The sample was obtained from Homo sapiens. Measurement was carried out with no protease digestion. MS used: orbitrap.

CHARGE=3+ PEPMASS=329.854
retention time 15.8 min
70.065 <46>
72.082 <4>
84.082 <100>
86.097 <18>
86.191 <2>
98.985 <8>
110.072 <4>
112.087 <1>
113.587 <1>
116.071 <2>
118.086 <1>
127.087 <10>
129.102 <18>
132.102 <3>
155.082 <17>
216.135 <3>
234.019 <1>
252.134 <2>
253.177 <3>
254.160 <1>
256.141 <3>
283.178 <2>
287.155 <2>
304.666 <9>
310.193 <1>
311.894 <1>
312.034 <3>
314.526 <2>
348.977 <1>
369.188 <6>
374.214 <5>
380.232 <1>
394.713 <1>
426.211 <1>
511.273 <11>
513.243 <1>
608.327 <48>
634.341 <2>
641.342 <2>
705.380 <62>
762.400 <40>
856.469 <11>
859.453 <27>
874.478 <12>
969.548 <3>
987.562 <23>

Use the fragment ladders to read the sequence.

The precursor appears at m/z 329.854 with charge 3+; its neutral mass is 986.540 Da.

Beginning at water plus a proton (19.018), read the y ions from the C-terminus:
y? 374.214: +355.196 = a gap, not read here
y? 511.273: +137.059 = H
y? 608.327: +97.054 = P
y? 705.380: +97.053 = P
y? 762.400: +57.020 = G
y? 859.453: +97.053 = P
From the final y ion to the whole peptide (MH+): 128.09 = K

Stepping through the b ions from the N-terminus, beginning from a proton (1.007):
b? 283.178: +282.171 = a gap, not read here
b? 380.232: +97.054 = P

Sequence with mass gaps: KPGPPH<355.196>.

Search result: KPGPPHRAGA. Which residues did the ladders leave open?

355.196: RAGA, 355.197 by calculation
Peptide mass: 986.541 Da (calculated).

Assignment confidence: confident, 99%
Ions assigned: 84.082 is immonium K-NH3; 705.380 is y7; 608.327 is y6; 70.065 is immonium P; 762.400 is y8; 859.453 is y9; 155.082 is PG internal; 511.273 is y5; 127.087 is PG-CO internal; 304.666 is y6++; 374.214 is y4; 110.072 is immonium H; 256.141 is y5++; 287.155 is y9+++; 252.134 is PGP internal; 283.178 is b3; 380.232 is b4; 112.087 is immonium R-NH3